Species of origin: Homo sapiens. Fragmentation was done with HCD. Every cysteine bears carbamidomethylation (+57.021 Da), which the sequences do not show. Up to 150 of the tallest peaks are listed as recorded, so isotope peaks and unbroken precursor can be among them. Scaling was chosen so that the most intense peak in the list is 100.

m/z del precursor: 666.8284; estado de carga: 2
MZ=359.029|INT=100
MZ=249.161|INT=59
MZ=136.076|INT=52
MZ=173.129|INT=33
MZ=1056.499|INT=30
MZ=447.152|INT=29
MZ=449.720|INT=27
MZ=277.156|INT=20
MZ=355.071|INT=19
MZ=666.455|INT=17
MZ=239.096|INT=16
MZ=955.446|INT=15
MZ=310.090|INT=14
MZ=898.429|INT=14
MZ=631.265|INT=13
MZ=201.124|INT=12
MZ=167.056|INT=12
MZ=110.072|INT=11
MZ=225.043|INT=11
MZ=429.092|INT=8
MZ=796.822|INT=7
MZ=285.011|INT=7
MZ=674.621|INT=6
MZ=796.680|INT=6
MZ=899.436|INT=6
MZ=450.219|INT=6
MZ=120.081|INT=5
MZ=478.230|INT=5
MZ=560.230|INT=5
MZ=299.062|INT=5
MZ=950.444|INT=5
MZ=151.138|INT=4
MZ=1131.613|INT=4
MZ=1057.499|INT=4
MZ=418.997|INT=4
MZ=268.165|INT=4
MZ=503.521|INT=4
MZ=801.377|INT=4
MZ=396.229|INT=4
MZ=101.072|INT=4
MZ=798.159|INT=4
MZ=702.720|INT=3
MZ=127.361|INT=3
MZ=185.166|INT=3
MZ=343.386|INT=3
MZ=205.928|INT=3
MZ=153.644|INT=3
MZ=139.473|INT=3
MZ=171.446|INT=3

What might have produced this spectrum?
#1 LYTGPGLAIHCM 99%

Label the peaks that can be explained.
110.07: Imm-H, 136.08: Imm-Y, 249.16: a_2+, 268.17: int. PGL, 277.16: b_2+, 310.09: y_2+, 447.15: y_3+, 449.72: y_8++, 450.22: y_8++ 13C, 478.23: y_9++, 560.23: y_4+, 631.27: y_5+, 801.38: y_7+, 898.43: y_8+, 899.44: y_8+ 13C, 955.45: y_9+, 1056.50: y_10+, 1057.50: y_10+ 13C

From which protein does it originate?
BUB3-interacting and GLEBS motif-containing protein ZNF207 (ZNF207, O43670), residues 44 to 55.

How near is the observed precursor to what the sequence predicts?
With a calculated m/z of 666.8256, the error comes to +4.2 ppm.

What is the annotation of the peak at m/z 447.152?
Ion y_3+ is the peak at m/z 447.152: the last 3 residues (HCM), charge 1+.